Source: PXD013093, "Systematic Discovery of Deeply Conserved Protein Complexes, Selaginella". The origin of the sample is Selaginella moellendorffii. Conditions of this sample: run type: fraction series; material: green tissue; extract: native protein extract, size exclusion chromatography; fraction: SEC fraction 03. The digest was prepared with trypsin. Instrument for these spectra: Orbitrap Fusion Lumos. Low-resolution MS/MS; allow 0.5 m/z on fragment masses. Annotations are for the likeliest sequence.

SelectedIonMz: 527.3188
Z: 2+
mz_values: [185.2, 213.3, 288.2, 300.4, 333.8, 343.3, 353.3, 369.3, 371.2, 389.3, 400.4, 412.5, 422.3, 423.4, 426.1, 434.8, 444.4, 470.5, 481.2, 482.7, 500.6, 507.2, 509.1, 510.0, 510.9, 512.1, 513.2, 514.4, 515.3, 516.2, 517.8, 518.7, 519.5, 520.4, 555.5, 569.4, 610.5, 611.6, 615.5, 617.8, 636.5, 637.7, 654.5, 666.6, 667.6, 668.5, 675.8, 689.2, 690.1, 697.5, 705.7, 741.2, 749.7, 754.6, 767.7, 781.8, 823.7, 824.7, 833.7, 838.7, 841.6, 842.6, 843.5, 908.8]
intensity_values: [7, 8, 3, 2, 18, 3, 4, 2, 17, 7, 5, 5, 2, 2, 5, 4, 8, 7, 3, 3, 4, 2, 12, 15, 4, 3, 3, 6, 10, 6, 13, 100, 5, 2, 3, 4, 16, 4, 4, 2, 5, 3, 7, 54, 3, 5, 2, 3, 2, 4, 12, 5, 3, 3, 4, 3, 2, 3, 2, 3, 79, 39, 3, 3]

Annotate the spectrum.
518.7 prec-H2O(2+), 841.6 y9, 842.6 y9 13C, 610.5 y6, 444.4 b5, 213.3 b2, 185.2 a2, 654.5 b7, 636.5 b7-H2O, 400.4 y4, 697.5 y7, 611.6 y6 13C, 754.6 y8, 300.4 b3

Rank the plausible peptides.
* VISGSPLPGVK	99%

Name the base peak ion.
The m/z 518.7 peak is prec-H2O(2+), meaning the whole peptide after loss of water.

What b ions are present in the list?
b2, b3, b5 and b7.

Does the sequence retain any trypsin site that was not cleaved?
Count: 0.